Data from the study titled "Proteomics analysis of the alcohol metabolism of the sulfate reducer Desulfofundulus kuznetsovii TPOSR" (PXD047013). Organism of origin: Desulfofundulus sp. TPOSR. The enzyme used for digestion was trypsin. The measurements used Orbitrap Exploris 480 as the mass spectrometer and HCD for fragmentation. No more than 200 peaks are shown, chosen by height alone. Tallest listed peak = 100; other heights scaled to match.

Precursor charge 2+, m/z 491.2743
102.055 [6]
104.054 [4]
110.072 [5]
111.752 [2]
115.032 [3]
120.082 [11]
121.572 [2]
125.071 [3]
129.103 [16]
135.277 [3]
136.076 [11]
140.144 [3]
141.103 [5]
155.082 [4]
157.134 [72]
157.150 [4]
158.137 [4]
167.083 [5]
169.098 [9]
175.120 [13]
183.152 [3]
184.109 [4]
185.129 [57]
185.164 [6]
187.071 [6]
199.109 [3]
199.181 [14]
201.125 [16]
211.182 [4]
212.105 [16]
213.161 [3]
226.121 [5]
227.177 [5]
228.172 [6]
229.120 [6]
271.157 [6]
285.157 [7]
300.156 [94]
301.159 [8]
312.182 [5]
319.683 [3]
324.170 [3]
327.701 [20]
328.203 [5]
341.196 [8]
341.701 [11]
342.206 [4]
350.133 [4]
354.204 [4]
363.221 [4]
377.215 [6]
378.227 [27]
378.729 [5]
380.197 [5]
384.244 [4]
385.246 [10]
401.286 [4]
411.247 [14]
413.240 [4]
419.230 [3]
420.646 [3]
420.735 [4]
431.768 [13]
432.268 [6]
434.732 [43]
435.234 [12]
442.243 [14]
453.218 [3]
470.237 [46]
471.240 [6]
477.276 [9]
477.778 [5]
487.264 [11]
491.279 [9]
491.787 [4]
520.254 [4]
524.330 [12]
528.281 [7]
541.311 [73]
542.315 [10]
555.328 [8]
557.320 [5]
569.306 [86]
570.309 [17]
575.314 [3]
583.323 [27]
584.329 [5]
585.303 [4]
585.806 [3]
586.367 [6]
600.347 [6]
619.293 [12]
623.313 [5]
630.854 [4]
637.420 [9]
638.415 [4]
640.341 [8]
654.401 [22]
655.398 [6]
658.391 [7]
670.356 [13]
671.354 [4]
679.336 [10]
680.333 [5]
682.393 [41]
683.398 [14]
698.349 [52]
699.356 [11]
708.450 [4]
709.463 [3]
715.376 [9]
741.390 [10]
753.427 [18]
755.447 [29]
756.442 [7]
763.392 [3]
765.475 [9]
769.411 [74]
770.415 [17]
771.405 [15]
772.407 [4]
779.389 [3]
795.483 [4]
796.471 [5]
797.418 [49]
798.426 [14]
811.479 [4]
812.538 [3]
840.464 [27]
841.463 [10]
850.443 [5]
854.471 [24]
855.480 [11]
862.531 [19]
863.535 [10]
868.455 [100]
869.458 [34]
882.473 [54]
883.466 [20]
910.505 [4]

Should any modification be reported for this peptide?
No modification to report.

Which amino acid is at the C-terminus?
Lysine [K].

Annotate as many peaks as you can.
341.196 → y3 +GHK
569.306 → y5 +LD
285.157 → y5²⁺
682.393 → y6 +L
341.701 → y6²⁺
797.418 → y7 +D
868.455 → y8 +A
434.732 → y8²⁺
185.129 → b2 +LA
300.156 → b3 +D
413.240 → b4 +L
129.103 → y1-H2O
324.170 → y3-NH3
850.443 → y8-H2O
157.134 → a2
385.246 → a4
342.206 → internal DLL
110.072 → imm. H
158.137 → a2 13C
301.159 → b3 13C
435.234 → y8²⁺ 13C
570.309 → y5 13C
683.398 → y6 13C
798.426 → y7 13C
869.458 → y8 13C

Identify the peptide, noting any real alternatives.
{"LADLLDGHK": "strong"}

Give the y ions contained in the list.
y3, y5, y6, y7 and y8.